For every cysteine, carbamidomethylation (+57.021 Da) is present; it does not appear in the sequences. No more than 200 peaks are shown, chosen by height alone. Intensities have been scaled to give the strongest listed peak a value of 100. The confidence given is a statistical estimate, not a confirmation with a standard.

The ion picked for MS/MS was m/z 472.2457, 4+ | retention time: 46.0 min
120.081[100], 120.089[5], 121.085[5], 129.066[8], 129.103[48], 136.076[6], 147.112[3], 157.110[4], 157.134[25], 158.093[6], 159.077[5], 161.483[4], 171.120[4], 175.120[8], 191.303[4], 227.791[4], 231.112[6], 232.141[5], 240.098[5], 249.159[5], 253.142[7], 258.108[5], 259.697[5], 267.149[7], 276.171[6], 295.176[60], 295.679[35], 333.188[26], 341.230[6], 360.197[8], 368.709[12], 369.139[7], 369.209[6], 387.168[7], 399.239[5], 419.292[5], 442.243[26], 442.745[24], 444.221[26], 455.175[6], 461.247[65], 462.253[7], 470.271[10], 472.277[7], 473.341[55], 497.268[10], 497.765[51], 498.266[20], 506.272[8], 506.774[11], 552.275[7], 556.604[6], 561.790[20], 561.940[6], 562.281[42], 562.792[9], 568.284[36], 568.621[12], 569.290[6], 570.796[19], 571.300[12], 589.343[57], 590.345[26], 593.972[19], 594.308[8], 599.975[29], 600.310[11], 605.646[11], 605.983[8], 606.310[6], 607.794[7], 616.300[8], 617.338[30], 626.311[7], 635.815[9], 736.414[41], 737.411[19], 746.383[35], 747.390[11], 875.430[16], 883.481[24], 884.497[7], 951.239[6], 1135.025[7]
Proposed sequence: ALREFEEQFFKQTGR, confident, 99%
Mods: none
Calculated monoisotopic mass: 1884.9482 Da
Precursor error: +2.9 ppm
Intensity explained: 70%
Cleavages seen: 13 of 14
Source protein: Protein FAM13C (FAM13C, Q8NE31)
Organism: Homo sapiens
Observed mass: 1884.954 Da
Residues the ladder does not order: L2-R3
Ion assignments: [(120.081, "F immonium"), (121.085, "F immonium M+1"), (157.110, "y1-H2O"), (157.134, "a2"), (158.093, "y1-NH3"), (159.077, "internal TG"), (171.120, "b3^2"), (175.120, "y1"), (232.141, "y2"), (240.098, "internal EQ-H2O"), (258.108, "internal EQ"), (276.171, "internal FK"), (295.176, "y5^2"), (295.679, "y5^2 M+1"), (333.188, "y3"), (341.230, "b3"), (360.197, "y6-NH3^2"), (368.709, "y6^2"), (369.209, "y6^2 M+1"), (442.243, "y7^2"), (442.745, "y7^2 M+1"), (444.221, "y4-NH3"), (461.247, "y4"), (462.253, "y4 M+1"), (470.271, "b4"), (497.268, "y8-H2O^2"), (497.765, "y8-NH3^2"), (498.266, "y8-NH3^2 M+1"), (506.272, "y8^2"), (552.275, "b13^3"), (561.790, "y9-H2O^2"), (562.281, "y9-NH3^2"), (570.796, "y9^2"), (571.300, "y9^2 M+1"), (589.343, "y5"), (590.345, "y5 M+1"), (605.646, "y14^3"), (605.983, "y14^3 M+1"), (617.338, "b5"), (626.311, "y10-H2O^2"), (736.414, "y6"), (737.411, "y6 M+1"), (746.383, "b6"), (747.390, "b6 M+1"), (875.430, "b7"), (883.481, "y7")]

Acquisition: The sample is from Homo sapiens. The enzyme used for digestion was trypsin. Precursors were fragmented using HCD.